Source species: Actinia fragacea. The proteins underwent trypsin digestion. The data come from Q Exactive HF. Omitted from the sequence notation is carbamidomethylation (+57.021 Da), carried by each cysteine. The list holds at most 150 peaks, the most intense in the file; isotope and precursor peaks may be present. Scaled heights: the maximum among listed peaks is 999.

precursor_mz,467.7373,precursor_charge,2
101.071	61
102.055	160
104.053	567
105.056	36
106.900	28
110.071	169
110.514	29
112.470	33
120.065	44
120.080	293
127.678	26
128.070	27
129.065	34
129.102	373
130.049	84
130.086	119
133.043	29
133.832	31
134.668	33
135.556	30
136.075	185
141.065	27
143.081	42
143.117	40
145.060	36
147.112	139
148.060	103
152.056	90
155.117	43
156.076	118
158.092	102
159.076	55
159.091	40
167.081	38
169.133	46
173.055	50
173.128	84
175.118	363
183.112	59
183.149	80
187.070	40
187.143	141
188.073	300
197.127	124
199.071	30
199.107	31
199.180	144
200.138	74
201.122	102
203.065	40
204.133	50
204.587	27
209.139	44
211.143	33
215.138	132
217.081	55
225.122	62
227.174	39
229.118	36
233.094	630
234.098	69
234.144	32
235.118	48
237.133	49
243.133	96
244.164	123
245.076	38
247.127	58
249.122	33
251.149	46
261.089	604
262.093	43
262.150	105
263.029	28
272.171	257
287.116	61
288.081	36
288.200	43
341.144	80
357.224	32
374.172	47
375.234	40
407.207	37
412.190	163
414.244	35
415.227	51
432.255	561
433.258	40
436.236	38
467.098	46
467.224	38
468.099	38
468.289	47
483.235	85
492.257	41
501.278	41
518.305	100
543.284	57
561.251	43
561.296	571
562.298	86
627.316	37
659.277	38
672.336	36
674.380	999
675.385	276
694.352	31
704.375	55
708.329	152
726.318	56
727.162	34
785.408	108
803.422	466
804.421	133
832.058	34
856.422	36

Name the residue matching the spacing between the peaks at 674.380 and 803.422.
A gap of 129.042 fits glutamate (E), residue mass 129.043.

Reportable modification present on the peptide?
None.

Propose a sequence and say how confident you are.
- MELEGSIR 99%

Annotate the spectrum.
175.118 (y1), 288.200 (y2), 375.234 (y3), 432.255 (y4), 561.296 (y5), 674.380 (y6), 803.422 (y7), 261.089 (b2), 374.172 (b3), 158.092 (y1-NH3), 357.224 (y3-H2O), 414.244 (y4-H2O), 415.227 (y4-NH3), 543.284 (y5-H2O), 785.408 (y7-H2O), 233.094 (a2), 145.060 (GS internal), 159.076 (EG-CO internal), 173.128 (SI-CO internal), 183.112 (SI-H2O internal), 187.070 (EG internal), 201.122 (SI internal), 215.138 (EL-CO internal), 225.122 (EL-H2O internal), 243.133 (EL internal), 102.055 (imm. E), 104.053 (imm. M), 105.056 (imm. M+i), 234.098 (a2+i), 262.093 (b2+i), 433.258 (y4+i), 562.298 (y5+i), 675.385 (y6+i), 804.421 (y7+i)

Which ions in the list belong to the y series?
y1, y2, y3, y4, y5, y6 and y7.

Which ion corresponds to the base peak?
The peak at m/z 674.380 belongs to y6, i.e. the last 6 residues (LEGSIR), charge 1+.

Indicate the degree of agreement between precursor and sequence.
The m/z should be 467.7368 in theory, so the error is +1.2 ppm.